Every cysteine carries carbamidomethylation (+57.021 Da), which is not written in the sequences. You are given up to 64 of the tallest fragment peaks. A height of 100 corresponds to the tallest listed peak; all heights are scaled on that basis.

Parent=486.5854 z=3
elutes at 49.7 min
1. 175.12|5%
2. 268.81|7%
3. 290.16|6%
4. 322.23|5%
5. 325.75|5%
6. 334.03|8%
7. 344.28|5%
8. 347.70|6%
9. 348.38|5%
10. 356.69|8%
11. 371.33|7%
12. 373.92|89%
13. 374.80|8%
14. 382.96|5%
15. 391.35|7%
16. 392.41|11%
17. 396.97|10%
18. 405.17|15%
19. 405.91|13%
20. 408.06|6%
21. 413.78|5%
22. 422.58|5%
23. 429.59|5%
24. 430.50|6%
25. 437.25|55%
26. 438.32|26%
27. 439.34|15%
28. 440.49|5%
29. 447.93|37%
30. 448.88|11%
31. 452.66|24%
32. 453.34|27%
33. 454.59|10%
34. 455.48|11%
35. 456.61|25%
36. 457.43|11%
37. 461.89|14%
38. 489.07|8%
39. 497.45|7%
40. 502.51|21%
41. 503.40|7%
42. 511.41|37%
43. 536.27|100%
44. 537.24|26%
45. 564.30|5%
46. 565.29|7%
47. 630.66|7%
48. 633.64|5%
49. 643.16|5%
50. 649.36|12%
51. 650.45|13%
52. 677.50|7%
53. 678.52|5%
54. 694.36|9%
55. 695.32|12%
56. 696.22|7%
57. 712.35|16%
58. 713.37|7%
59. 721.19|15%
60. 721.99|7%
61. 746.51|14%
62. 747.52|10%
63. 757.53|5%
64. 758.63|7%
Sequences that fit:
1. QKYEYPLVFDR (confidence 99%)
Modified residues: none
Explained intensity: 49%
Backbone bonds with an ion: 7 of 10
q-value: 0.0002
Observed mass: 1456.734 Da
Labelled peaks: y1 175.12, y2 290.16, y3 437.25, y4 536.27, y5 649.36, y6 746.51, y6(2+) 373.92, y7(2+) 455.48, b5 712.35, b5(2+) 356.69, b6(2+) 405.17, b7(2+) 461.89, b8(2+) 511.41, b5-H2O 694.36, b8-H2O(2+) 502.51, y4 M+1 537.24, b5 M+1 713.37

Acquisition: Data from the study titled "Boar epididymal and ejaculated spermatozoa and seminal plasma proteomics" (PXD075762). Source species: Sus scrofa domesticus. Recorded for this sample: strain: Pietrain; material: ejaculated spermatozoa; health: mature fertile; fraction: gel band 3; extract: SDS extraction, SDS-PAGE in-gel tryptic digest. Protease for the digest: trypsin. Data were collected with CID fragmentation on LTQ Orbitrap Velos. Fragments were measured at unit resolution, so match them within 0.5 m/z.